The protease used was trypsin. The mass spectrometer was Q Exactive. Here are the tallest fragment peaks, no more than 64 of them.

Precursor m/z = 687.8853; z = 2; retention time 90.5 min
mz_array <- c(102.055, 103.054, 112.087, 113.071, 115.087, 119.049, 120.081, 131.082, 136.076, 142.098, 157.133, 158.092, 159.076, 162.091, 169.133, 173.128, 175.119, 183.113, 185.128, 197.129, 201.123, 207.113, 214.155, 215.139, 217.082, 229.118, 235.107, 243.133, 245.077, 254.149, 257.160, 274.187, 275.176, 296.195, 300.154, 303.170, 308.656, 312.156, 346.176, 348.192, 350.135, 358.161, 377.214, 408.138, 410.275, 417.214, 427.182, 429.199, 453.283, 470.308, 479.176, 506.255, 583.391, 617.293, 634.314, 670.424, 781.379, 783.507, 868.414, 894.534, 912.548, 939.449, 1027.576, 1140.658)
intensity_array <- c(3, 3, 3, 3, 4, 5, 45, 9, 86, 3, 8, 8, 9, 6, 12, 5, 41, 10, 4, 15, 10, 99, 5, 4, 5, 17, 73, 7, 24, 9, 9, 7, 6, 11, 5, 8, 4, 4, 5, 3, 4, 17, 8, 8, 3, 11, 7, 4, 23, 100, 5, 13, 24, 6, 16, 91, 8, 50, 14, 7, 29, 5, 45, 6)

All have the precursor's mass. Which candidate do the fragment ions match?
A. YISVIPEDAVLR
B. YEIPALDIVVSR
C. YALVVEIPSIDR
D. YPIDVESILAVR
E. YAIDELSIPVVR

YAIDELSIPVVR, candidate E.

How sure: 99%
Labelled peaks:
m/z 102.06: immonium E
m/z 112.09: immonium R-NH3
m/z 136.08: immonium Y
m/z 157.13: internal AI-CO
m/z 158.09: y1-NH3
m/z 169.13: internal PV-CO
m/z 173.13: internal LS-CO
m/z 175.12: y1
m/z 183.11: internal LS-H2O
m/z 185.13: internal AI
m/z 197.13: internal PV
m/z 201.12: internal LS
m/z 207.11: a2
m/z 215.14: internal EL-CO
m/z 217.08: internal DE-CO
m/z 229.12: internal ID
m/z 235.11: b2
m/z 243.13: internal EL
m/z 245.08: internal DE
m/z 257.16: y2-NH3
m/z 274.19: y2
m/z 296.20: internal PVV
m/z 300.15: internal AID
m/z 348.19: b3
m/z 358.16: internal IDE
m/z 429.20: internal AIDE
m/z 453.28: y4-NH3
m/z 470.31: y4
m/z 583.39: y5
m/z 670.42: y6
m/z 783.51: y7
m/z 894.53: y8-H2O
m/z 912.55: y8
m/z 1027.58: y9
m/z 1140.66: y10